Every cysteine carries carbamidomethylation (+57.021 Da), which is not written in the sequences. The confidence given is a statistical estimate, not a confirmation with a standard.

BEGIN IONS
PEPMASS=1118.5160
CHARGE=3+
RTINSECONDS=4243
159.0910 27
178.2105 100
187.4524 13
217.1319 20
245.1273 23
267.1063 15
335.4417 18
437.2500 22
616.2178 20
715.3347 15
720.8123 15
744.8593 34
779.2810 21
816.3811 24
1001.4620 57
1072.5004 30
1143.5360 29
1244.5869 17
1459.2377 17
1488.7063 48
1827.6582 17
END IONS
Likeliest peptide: NSDTSEYPVADLTGWSAAPFTAAGQTYDVYR (probable, 90%)
Calculated mass: 3352.5160 Da
Cleavages seen: 8 of 30
Protein match: Dienelactone hydrolase family protein (MSMEG_5236, A0R2U5)
Protein positions: 5-35
Neutral mass: 3352.526 Da
Order not shown by the fragments: N1-A18, P19-F20, G24-Q25, Y27-D28, V29-R31
Annotation: immonium W 159.0910; int(PF-CO) 217.1319; int(PF) 245.1273; y3 437.2500; b6-H2O 616.2178; y5 715.3347; y13(2+) 744.8593; b7-H2O 779.2810; y6 816.3811; y8 1001.4620; y9 1072.5004; y10 1143.5360; y11 1244.5869; y13 1488.7063

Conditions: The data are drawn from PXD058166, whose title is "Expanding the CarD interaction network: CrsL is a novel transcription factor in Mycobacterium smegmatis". Source species: Mycolicibacterium smegmatis. Protein digestion was performed with trypsin. For these measurements the instrument was Orbitrap Fusion Lumos and fragmentation was done by HCD.